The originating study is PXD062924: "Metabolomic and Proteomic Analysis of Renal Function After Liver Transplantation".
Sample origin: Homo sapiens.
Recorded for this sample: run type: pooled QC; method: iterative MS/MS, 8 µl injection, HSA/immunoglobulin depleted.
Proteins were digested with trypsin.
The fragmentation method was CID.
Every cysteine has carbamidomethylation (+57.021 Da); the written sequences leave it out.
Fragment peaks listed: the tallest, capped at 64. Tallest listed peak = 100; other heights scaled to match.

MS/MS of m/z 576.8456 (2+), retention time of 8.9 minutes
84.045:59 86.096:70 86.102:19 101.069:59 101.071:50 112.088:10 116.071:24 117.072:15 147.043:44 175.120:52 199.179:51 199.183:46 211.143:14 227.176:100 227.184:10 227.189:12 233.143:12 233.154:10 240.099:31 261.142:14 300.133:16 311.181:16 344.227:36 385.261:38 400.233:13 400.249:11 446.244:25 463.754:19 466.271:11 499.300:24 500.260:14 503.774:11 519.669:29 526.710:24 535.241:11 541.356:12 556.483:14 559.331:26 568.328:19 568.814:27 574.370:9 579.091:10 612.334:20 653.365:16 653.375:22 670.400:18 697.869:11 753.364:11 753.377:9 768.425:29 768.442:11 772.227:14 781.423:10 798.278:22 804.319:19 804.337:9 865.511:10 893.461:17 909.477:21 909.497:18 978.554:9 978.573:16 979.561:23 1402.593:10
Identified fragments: 175.12 y1 +R, 385.26 y3 +PI, 541.36 y4 +R, 670.40 y5 +E, 463.75 y7++ +QQ, 227.18 b2 +LL, 612.33 b5 +QQE, 768.44 b6 +R, 978.57 b8 +PI, 653.38 y5-NH3, 781.42 y6-NH3, 909.50 y7-NH3, 466.27 b4-NH3, 199.18 a2, 568.33 prec-NH3++, 84.05 immonium E-H2O, 86.10 immonium L/I, 101.07 immonium Q, 112.09 immonium R-NH3
Peptide matches: {"LLQQERPIR": "98%"}
Modifications: none
Calculated mass: 1151.6775 Da
Precursor mass error: -0.7 ppm
Bond coverage: 5 of 8
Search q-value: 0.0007
Peptide ends: one end was not made by the enzyme